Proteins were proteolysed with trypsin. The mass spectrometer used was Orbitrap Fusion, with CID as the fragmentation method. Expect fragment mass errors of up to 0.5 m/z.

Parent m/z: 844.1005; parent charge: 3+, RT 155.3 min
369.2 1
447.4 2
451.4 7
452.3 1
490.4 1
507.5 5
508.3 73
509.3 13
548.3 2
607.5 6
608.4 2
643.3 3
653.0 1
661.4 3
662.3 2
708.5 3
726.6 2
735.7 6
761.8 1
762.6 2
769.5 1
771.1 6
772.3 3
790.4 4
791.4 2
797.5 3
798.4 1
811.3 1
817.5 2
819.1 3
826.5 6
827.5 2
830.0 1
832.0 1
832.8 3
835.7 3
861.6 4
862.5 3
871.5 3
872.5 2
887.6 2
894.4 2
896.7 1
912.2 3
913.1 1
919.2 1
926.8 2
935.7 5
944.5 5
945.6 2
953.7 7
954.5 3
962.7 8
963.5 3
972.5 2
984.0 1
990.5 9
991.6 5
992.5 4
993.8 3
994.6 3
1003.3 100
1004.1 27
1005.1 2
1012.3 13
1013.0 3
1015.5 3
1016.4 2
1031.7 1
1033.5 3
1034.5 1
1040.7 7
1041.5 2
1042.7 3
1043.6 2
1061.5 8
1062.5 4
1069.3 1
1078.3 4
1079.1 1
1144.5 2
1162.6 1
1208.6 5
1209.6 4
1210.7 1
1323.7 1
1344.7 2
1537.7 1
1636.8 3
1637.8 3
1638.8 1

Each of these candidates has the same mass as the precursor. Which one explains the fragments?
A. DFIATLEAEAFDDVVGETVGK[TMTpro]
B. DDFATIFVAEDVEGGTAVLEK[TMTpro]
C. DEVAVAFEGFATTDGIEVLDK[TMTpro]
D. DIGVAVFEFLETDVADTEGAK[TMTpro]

DFIATLEAEAFDDVVGETVGK[TMTpro], labeled A. Totals of matched b and y ions: 23 for A, 6 for B, 4 for C and 5 for D.

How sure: confident
Peak assignments: b4 = 447.4 | y1 = 451.4 | y1 13C = 452.3 | y2 = 508.3 | y2 13C = 509.3 | y3 = 607.5 | y3 13C = 608.4 | b6-H2O = 643.3 | b6 = 661.4 | y4 = 708.5 | y11++ = 735.7 | y12++ = 771.1 | b7 = 790.4 | b7 13C = 791.4 | b15++ = 819.1 | y13++ = 835.7 | b8 = 861.6 | b8 13C = 862.5 | y15++ = 935.7 | b9-H2O = 972.5 | b9 = 990.5 | b9 13C = 991.6 | b19-H2O++ = 1003.3 | b19++ = 1012.3 | b20++ = 1040.7 | y17++ = 1042.7 | b10 = 1061.5 | b10 13C = 1062.5 | y18++ = 1078.3 | b11 = 1208.6 | b11 13C = 1209.6 | b12 = 1323.7 | b14 = 1537.7 | b15 = 1636.8 | b15 13C = 1637.8